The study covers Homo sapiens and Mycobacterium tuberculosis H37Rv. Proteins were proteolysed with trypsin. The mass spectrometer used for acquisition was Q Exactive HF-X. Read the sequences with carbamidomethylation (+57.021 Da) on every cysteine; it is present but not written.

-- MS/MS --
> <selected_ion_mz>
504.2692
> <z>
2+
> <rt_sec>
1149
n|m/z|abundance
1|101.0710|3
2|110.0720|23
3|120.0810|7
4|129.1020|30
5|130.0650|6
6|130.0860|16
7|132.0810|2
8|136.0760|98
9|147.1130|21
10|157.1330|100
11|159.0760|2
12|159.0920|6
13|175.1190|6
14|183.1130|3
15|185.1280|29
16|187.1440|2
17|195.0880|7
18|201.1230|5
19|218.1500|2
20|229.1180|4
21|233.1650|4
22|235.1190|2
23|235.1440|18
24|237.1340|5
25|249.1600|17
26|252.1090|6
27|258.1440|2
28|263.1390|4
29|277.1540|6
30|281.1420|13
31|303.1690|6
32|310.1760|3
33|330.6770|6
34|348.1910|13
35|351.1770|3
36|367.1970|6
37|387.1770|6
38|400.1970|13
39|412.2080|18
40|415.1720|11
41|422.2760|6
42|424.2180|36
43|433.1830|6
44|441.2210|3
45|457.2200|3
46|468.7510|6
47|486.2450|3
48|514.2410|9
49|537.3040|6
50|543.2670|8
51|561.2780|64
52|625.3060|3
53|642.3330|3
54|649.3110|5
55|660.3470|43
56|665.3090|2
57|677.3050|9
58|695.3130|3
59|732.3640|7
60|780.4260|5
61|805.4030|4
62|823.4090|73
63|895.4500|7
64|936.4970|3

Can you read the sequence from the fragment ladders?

The precursor appears at m/z 504.2692 with charge 2+; its neutral mass is 1006.524 Da.

In the y series, reading runs from the C-terminus and begins at water plus a proton (19.018):
y1 147.1130: +128.0952 = K
y2 310.1760: +163.0630 = Y
y3 367.1970: +57.0210 = G
y4 424.2180: +57.0210 = G
y5 561.2780: +137.0600 = H
y6 660.3470: +99.0690 = V
y7 823.4090: +163.0620 = Y
y8 936.4970: +113.0880 = L/I
Spacing between the final y ion and MH+: 71.03 = A

b series, read from the N-terminus, beginning at a proton (1.007):
b2 185.1280: +184.1207 = a mass that would fit A + L/I
b3 348.1910: +163.0630 = Y

ALYVHGGYK is the matched peptide, and its calculated mass is 1006.524 Da. The ladders do not distinguish L from I.

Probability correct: 99%
Interpreted peaks: 110.0720 = imm. H, 129.1020 = y1-H2O, 130.0860 = y1-NH3, 136.0760 = imm. Y, 147.1130 = y1, 157.1330 = a2, 185.1280 = b2, 195.0880 = internal HG, 235.1440 = internal YV-CO, 237.1340 = internal VH, 249.1600 = internal LY-CO, 252.1090 = internal HGG, 263.1390 = internal YV, 277.1540 = internal LY, 281.1420 = y5 2+, 310.1760 = y2, 330.6770 = y6 2+, 348.1910 = b3, 351.1770 = internal VHGG, 367.1970 = y3, 400.1970 = internal YVH, 412.2080 = y7 2+, 415.1720 = internal HGGY, 424.2180 = y4, 457.2200 = internal YVHG, 468.7510 = y8 2+, 561.2780 = y5, 660.3470 = y6, 823.4090 = y7, 936.4970 = y8